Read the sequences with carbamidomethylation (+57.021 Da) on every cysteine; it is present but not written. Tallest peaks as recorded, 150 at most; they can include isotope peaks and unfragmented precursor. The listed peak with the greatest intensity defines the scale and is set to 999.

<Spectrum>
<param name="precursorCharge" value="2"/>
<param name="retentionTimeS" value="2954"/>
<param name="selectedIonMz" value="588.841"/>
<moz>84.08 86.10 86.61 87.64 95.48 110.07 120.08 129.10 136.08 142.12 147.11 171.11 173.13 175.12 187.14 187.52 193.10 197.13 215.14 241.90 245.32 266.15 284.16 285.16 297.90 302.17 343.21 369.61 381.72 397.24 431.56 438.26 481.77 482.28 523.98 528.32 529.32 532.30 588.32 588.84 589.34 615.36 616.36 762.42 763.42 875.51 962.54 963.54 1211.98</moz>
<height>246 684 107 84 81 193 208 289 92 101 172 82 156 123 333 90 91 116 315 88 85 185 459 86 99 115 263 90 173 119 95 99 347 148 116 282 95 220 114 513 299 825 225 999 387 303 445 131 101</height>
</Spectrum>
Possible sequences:
1. LTSLFSGKPAR - 99%
Modifications: none
Calculated mass: 1175.6663 Da
Intensity explained: 75%
Cleavages seen: 8 of 10
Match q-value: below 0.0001
Protein match: Probable nitronate monooxygenase (BATR1942_13470, A0ABN3ZDC5)
Protein's organism: Bacillus atrophaeus
Precursor neutral mass: 1175.667 Da
Order taken from the database: G7-K8, P9-A10
Annotated peaks: 175.12 y1, 343.21 y3, 528.32 y5, 615.36 y6, 762.42 y7, 381.72 y7++, 875.51 y8, 438.26 y8++, 962.54 y9, 481.77 y9++, 532.30 y10++, 215.14 b2, 302.17 b3, 197.13 b2-H2O, 284.16 b3-H2O, 397.24 b4-H2O, 187.14 a2, 588.84 precursor++, 84.08 Imm-K-NH3, 86.10 Imm-L/I, 120.08 Imm-F, 285.16 b3-H2O iso1, 482.28 y9++ iso1, 529.32 y5 iso1, 616.36 y6 iso1, 763.42 y7 iso1, 963.54 y9 iso1

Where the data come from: Sample species: Bacillus atrophaeus ATCC 9372. Conditions of this sample: strain: ATCC 9372; material: spores; extract: SDS-PAGE single band, trypsin digest. Protease used: trypsin. The peptides were measured on Q Exactive HF.